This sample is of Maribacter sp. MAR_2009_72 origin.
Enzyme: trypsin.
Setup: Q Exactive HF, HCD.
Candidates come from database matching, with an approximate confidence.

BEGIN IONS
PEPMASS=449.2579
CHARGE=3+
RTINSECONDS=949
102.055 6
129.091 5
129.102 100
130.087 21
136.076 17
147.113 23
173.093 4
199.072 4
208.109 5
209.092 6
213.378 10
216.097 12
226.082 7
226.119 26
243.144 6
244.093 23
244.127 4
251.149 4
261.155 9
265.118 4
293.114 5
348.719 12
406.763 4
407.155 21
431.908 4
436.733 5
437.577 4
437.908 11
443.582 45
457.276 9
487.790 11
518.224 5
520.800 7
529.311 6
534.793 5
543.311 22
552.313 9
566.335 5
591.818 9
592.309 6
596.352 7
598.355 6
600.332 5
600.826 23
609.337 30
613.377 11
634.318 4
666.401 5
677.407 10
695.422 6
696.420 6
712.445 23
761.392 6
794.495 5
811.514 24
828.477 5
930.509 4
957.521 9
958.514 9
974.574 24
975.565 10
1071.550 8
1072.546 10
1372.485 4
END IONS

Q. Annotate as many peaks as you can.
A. 129.102 y1-H2O | 443.582 prec-NH3³⁺ | 609.337 y10²⁺ | 226.119 b2-NH3 | 974.574 y8 | 811.514 y7 | 147.113 y1 | 600.826 y10-NH3²⁺ | 712.445 y6 | 244.093 int. NE | 543.311 b9²⁺ | 130.087 y1-NH3 | 407.155 int. NEY | 136.076 immonium Y | 216.097 int. NE-CO | 613.377 y5 | 487.790 y8²⁺ | 261.155 y2 | 591.818 b10-NH3²⁺ | 457.276 y4 | 552.313 y9²⁺ | 226.082 int. NE-H2O | 596.352 y5-NH3 | 102.055 immonium E | 243.144 b2 | 695.422 y6-NH3 | 293.114 int. EY | 600.332 b10²⁺ | 436.733 b7-NH3²⁺ | 518.224 b4-NH3 | 534.793 b9-NH3²⁺ | 634.318 b5 | 265.118 int. EY-CO | 244.127 y2-NH3

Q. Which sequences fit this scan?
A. {"KNEYVVRPVNK": "99%"}

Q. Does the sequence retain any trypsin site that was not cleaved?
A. Missed after K1; count 1.

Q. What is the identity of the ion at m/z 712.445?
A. m/z 712.445 is identified as y6, representing the last 6 residues (VRPVNK), charge 1+.